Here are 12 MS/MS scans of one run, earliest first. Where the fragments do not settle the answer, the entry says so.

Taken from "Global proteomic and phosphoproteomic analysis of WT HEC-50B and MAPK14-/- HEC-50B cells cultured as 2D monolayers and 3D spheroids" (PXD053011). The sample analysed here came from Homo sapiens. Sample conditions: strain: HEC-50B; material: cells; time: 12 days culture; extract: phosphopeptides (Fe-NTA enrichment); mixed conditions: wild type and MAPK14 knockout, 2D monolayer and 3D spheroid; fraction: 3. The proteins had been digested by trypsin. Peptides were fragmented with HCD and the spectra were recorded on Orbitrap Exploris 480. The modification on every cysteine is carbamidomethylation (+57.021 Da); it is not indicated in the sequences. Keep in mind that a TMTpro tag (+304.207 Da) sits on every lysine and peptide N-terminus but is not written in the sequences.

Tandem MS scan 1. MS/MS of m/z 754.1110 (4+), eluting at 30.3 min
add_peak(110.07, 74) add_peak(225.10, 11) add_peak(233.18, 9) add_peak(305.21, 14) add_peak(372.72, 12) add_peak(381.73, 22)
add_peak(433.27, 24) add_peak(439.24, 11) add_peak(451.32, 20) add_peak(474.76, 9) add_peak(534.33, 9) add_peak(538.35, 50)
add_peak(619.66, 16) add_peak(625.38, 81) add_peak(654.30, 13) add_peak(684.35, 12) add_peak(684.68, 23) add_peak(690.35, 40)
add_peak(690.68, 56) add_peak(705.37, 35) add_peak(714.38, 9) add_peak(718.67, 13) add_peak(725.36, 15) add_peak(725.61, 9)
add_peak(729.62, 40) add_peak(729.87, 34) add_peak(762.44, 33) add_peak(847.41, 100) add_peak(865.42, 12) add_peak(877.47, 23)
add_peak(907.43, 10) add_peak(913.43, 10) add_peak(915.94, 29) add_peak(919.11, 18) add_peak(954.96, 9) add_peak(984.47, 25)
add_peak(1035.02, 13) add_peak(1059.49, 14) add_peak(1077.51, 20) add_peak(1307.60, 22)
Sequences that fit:
1. QTES[+79.9663]DPDADRTTLNHADHSSK, probability 60%
2. QTESDPDADRT[+79.9663]TLNHADHSSK, probability 20%
3. QTESDPDADRTT[+79.9663]LNHADHSSK, probability 15%
4. QT[+79.9663]ESDPDADRTTLNHADHSSK, probability 5%
The peaks do not settle the modification site.
Peak identities (first sequence): H immonium (110.07), internal HS (225.10), whole tag (305.21), y4-18^2+ (372.72), y4^2+ (381.73), b1 (433.27), y5^2+ (439.24), y1 (451.32), y6^2+ (474.76), b2 (534.33), y2 (538.35), y14^3+ (619.66), y3 (625.38), y16^3+ (690.35), y16^3+ isotope (690.68), precursor-98^4+ (729.62), precursor-98^4+ isotope (729.87), y4 (762.44), b5-98 (847.41), y5 (877.47), b14-98^2+ (915.94), b15-98^2+ (984.47), y16^2+ (1035.02), b7-98 (1059.49), b17-98^2+ (1077.51)

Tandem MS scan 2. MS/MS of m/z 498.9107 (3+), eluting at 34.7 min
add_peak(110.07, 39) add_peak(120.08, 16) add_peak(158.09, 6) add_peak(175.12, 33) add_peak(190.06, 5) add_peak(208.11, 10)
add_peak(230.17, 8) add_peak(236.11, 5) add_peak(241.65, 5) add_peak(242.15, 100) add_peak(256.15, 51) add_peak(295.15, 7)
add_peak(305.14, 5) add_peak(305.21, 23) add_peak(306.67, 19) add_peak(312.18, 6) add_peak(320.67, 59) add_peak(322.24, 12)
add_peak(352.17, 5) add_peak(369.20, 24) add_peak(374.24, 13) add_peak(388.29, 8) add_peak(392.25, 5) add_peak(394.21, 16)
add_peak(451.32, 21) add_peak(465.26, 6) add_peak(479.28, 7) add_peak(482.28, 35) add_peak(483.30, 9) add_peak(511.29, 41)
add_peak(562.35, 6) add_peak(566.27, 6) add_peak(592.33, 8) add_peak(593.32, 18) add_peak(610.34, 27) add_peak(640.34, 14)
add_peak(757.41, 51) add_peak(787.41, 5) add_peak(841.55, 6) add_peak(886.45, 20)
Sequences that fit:
1. S[+79.9663]HEFQLGHR, probability 99%
Peak identities: H immonium (110.07), F immonium (120.08), y1-17 (158.09), y1 (175.12), b2-98^2+ (256.15), y2-17 (295.15), b2^2+ (305.14), whole tag (305.21), y2 (312.18), b3-98^2+ (320.67), y3-17 (352.17), y3 (369.20), b4-98^2+ (394.21), y4-17 (465.26), y4 (482.28), b2-98 (511.29), y5-17 (593.32), y5 (610.34), b3-98 (640.34), y6 (757.41), b4-98 (787.41), y7 (886.45)

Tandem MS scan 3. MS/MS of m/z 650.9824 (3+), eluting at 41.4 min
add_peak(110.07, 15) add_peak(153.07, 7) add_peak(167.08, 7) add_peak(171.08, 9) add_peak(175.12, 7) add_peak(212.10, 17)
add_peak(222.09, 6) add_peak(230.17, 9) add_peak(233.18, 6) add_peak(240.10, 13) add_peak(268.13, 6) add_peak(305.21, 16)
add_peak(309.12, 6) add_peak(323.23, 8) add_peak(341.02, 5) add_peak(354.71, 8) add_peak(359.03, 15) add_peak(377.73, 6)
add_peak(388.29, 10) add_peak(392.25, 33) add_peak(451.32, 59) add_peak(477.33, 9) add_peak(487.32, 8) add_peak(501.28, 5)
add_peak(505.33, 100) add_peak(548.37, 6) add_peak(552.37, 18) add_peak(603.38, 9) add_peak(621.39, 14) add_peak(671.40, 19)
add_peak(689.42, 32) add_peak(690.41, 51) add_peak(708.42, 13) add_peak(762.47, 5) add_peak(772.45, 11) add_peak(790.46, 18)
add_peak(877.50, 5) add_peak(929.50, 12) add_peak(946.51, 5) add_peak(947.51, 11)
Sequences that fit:
1. SLPSTSS[+79.9663]TSS[+79.9663]TK, probability 65%
2. SLPSTSST[+79.9663]SS[+79.9663]TK, probability 15%
3. SLPSTS[+79.9663]STSS[+79.9663]TK, probability 10%
4. SLPSTSS[+79.9663]TS[+79.9663]STK, probability 5%
The peaks do not settle the modification site.
Peak identities (first sequence): whole tag (305.21), y4-98^2+ (354.71), b1 (392.25), y1 (451.32), a2 (477.33), b2-18 (487.32), b2 (505.33), y2 (552.37), y3-98 (621.39), b4-18 (671.40), b4 (689.42), y4-98 (708.42), a5 (762.47), b5-18 (772.45), b5 (790.46), b6 (877.50), b7-98 (946.51)

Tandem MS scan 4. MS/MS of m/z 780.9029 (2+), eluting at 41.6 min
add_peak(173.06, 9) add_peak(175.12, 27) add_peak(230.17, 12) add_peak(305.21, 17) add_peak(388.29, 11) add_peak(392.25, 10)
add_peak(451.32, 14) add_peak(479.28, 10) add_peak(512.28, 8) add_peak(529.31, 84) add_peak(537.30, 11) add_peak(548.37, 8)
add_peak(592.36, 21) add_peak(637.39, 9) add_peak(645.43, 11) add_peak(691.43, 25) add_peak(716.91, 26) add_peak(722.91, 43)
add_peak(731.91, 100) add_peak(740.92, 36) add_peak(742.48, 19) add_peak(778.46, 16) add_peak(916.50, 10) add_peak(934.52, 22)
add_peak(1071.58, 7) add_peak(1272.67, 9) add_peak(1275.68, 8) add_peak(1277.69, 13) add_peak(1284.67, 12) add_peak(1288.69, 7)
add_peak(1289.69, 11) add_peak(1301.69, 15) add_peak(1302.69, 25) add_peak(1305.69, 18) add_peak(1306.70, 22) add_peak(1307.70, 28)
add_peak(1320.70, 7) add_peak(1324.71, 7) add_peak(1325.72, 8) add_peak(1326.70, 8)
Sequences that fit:
1. SSLVSSS[+79.9663]PASVR, probability 90%
2. SSLVSS[+79.9663]SPASVR, probability 10%
The peaks do not settle the modification site.
Peak identities (first sequence): y1 (175.12), whole tag (305.21), b1 (392.25), b2 (479.28), y5-17 (512.28), y5 (529.31), b3 (592.36), b4 (691.43), precursor-98^2+ (731.91), b5 (778.46), b7-98 (934.52), y11-98 (1071.58)

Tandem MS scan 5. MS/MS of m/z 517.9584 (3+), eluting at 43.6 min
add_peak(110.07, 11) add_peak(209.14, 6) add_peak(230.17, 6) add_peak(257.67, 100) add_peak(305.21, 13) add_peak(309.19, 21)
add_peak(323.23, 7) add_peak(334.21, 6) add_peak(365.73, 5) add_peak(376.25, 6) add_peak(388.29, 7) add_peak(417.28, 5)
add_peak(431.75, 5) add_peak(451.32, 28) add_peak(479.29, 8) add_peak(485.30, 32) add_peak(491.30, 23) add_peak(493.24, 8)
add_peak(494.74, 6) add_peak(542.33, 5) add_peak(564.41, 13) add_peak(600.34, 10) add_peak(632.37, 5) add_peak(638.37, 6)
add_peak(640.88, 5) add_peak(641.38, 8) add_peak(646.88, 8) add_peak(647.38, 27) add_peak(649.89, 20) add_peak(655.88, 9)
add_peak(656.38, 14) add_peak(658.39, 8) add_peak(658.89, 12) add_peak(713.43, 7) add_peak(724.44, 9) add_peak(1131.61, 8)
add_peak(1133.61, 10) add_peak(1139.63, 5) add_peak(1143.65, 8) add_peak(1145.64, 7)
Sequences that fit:
1. RSS[+79.9663]LCLK, probability 55%
2. RS[+79.9663]SLCLK, probability 45%
The peaks do not settle the modification site.
Peak identities (first sequence): whole tag (305.21), b3-98^2+ (309.19), b4-98^2+ (365.73), y1 (451.32), precursor-98^3+ (485.30), b5^2+ (494.74), y2 (564.41), y3 (724.44)

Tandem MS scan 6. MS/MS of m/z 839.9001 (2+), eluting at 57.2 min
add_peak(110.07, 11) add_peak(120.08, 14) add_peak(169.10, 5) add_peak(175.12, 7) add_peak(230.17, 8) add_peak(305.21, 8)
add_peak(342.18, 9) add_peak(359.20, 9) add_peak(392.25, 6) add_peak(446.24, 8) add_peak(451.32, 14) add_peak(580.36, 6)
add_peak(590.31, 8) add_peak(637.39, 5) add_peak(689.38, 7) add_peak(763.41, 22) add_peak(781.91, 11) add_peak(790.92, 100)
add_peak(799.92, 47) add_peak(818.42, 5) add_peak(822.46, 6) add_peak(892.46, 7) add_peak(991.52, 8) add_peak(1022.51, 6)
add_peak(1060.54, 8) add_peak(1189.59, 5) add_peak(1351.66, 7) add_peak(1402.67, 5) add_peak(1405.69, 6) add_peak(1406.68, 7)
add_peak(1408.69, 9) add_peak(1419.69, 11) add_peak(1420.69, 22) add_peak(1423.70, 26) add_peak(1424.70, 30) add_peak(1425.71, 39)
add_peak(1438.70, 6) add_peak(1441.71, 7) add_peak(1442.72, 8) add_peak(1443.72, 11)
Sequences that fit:
1. SES[+79.9663]VEGFLSPSR, probability 90%
Peak identities: F immonium (120.08), y1 (175.12), whole tag (305.21), y3-17 (342.18), y3 (359.20), b1 (392.25), y4 (446.24), b3-98 (590.31), b4-98 (689.38), y7 (763.41), precursor-98^2+ (790.92), b5-98 (818.42), y8 (892.46), y9 (991.52), b7-98 (1022.51), y10-98 (1060.54), y11-98 (1189.59)

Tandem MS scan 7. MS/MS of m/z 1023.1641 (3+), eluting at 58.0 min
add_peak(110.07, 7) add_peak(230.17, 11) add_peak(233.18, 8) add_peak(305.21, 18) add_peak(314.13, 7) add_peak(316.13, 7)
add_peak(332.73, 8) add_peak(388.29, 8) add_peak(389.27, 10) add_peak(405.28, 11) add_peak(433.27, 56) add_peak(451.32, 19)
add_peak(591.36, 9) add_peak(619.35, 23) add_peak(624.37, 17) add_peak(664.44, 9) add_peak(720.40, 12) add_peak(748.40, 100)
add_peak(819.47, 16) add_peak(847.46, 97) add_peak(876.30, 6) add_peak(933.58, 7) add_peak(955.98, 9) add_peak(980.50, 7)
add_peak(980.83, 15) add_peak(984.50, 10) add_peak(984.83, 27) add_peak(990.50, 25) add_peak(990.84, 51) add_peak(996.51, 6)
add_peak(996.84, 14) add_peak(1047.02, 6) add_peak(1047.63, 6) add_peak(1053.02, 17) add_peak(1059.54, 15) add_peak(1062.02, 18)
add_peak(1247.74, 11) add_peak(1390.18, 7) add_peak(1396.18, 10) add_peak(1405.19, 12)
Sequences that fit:
1. QWEVPDTASECDSLNSS[+79.9663]IGRK, probability 60%
2. QWEVPDTASECDSLNS[+79.9663]SIGRK, probability 40%
The peaks do not settle the modification site.
Peak identities (first sequence): whole tag (305.21), internal PDT (314.13), internal WE (316.13), y3^2+ (332.73), y4^2+ (389.27), a1 (405.28), b1 (433.27), y1 (451.32), a2 (591.36), b2 (619.35), y9-98^2+ (624.37), y3 (664.44), a3 (720.40), b3 (748.40), a4 (819.47), b4 (847.46), y6-98 (933.58), y15-98^2+ (955.98), precursor-98^3+ (990.50), precursor-98^3+ isotope (990.84), y7-98 (1047.63), b6 (1059.54), y17-98^2+ (1062.02), y9-98 (1247.74)

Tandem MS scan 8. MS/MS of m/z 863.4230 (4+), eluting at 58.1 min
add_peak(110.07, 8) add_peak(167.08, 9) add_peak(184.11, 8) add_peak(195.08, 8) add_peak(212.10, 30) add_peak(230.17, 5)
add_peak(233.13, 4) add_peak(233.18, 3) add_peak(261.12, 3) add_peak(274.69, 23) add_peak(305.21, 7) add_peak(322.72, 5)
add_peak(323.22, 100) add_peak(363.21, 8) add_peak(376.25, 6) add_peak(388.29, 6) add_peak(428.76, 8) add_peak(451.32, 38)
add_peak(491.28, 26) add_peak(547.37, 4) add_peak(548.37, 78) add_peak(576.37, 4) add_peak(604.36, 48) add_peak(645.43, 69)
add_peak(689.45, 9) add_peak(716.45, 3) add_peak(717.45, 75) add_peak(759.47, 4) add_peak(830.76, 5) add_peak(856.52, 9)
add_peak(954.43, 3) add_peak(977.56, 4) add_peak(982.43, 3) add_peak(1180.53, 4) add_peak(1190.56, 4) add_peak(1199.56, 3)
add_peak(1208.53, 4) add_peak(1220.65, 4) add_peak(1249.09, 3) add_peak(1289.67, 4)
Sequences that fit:
1. ADLIPYQDS[+79.9663]PEGPDHSSASSGVPNPPK, probability 60%
2. ADLIPYQDSPEGPDHSSAS[+79.9663]SGVPNPPK, probability 10%
3. ADLIPYQDSPEGPDHS[+79.9663]SASSGVPNPPK, probability 10%
4. ADLIPYQDSPEGPDHSS[+79.9663]ASSGVPNPPK, probability 10%
The peaks do not settle the modification site.
Peak identities (first sequence): H immonium (110.07), internal PN-28 (184.11), internal PN (212.10), internal PY-28 (233.13), internal PY (261.12), y2^2+ (274.69), whole tag (305.21), y3^2+ (323.22), b1 (376.25), y5^2+ (428.76), y1 (451.32), b2 (491.28), y2 (548.37), a3 (576.37), b3 (604.36), y3 (645.43), a4 (689.45), b4 (717.45), y4 (759.47), y5 (856.52), b6 (977.56), b21-98^2+ (1199.56), b8 (1220.65), b22-98^2+ (1249.09), b9-98 (1289.67)

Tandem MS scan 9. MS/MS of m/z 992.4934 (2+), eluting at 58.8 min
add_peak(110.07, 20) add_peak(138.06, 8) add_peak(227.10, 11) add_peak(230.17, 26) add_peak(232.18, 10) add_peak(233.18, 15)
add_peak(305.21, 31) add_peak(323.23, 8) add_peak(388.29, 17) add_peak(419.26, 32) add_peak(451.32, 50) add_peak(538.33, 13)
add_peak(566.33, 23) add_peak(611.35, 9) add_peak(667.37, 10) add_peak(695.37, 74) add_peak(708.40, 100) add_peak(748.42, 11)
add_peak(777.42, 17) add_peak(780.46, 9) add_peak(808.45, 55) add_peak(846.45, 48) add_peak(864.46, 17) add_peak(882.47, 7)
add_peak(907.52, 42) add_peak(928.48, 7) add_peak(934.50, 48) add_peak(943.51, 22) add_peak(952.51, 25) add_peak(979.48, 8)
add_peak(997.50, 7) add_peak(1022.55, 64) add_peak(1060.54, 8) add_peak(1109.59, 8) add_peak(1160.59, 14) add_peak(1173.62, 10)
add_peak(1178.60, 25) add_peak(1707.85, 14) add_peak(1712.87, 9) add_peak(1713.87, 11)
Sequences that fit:
1. NFELVDSS[+79.9663]PCK, probability 99%
Peak identities: whole tag (305.21), b1 (419.26), y1 (451.32), a2 (538.33), b2 (566.33), y2 (611.35), a3 (667.37), b3 (695.37), y3 (708.40), y4-98 (777.42), a4 (780.46), b4 (808.45), y5-98 (864.46), b5 (907.52), precursor-98^2+ (943.51), y6-98 (979.48), b6 (1022.55), b7 (1109.59), b8-98 (1178.60)

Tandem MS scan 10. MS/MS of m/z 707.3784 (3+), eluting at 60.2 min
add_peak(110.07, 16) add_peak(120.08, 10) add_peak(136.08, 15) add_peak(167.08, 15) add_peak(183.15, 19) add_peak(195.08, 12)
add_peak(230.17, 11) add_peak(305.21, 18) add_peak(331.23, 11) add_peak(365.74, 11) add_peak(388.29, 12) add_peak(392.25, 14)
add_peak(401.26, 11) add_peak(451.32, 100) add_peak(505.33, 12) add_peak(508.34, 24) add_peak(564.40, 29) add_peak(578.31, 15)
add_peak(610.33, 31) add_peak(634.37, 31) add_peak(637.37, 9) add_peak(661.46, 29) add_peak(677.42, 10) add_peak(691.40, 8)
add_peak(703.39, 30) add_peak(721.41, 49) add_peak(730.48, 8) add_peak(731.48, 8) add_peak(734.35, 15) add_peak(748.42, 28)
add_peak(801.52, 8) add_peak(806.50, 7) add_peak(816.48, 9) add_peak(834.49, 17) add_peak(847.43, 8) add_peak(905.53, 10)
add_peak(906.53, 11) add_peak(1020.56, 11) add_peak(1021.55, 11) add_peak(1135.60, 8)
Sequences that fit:
1. SLESLADGGSAS[+79.9663]PIK, probability 99%
Peak identities: whole tag (305.21), y3^2+ (331.23), y4-98^2+ (365.74), b1 (392.25), y5-98^2+ (401.26), y1 (451.32), b2 (505.33), y2 (564.40), b3 (634.37), y3 (661.46), b4-18 (703.39), b4 (721.41), y4-98 (730.48), y5-98 (801.52), a5 (806.50), b5-18 (816.48), b5 (834.49), b6 (905.53), b6 isotope (906.53), b7 (1020.56), b7 isotope (1021.55)

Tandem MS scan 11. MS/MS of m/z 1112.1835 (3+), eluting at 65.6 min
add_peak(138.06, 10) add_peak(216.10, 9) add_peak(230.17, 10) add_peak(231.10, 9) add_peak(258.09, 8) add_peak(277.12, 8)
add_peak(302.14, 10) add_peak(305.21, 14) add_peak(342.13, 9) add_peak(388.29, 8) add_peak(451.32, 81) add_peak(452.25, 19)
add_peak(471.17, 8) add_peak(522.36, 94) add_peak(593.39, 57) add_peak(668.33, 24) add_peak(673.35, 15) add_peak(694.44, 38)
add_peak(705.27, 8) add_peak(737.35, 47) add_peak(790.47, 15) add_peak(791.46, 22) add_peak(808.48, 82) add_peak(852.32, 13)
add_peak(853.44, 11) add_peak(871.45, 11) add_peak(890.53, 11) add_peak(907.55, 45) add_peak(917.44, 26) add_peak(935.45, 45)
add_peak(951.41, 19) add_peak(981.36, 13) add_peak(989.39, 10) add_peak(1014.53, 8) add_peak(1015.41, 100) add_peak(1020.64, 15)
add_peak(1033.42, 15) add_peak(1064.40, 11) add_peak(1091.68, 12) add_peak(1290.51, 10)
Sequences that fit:
1. M[+15.9949]SES[+79.9663]PTPCSGSSFEETEALVNTAAK, probability 98%
Peak identities: internal NT (216.10), internal ET (231.10), internal PC (258.09), internal FE (277.12), internal TEA (302.14), whole tag (305.21), y1 (451.32), b1 (452.25), y2 (522.36), y3 (593.39), b3 (668.33), y4 (694.44), b4-98 (737.35), y5-18 (790.47), y5-17 (791.46), y5 (808.48), y6-17 (890.53), y6 (907.55), b6-98 (935.45), b6-18 (1015.41), y7 (1020.64), b6 (1033.42), y8 (1091.68), b8 (1290.51)

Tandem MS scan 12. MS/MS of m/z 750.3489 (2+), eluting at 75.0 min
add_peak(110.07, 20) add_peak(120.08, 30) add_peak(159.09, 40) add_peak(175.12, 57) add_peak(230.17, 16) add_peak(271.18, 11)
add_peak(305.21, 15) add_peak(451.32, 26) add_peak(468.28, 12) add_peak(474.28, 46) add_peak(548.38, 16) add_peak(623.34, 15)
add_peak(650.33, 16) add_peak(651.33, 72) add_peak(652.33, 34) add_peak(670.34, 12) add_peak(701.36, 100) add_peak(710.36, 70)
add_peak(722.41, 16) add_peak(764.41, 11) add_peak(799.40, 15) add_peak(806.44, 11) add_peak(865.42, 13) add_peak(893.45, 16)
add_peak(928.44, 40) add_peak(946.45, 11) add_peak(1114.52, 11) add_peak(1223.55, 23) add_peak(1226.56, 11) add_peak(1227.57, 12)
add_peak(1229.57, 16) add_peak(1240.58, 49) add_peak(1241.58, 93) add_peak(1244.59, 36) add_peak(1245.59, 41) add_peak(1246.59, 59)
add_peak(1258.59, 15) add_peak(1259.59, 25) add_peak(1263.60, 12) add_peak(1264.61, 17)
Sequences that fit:
1. YS[+79.9663]DFEWLR, probability 95%
Peak identities: F immonium (120.08), W immonium (159.09), y1 (175.12), y2-17 (271.18), whole tag (305.21), b1 (468.28), y3 (474.28), b3-98 (652.33), precursor-98^2+ (701.36), b4-98 (799.40), y6 (865.42), b5-98 (928.44), b6-98 (1114.52)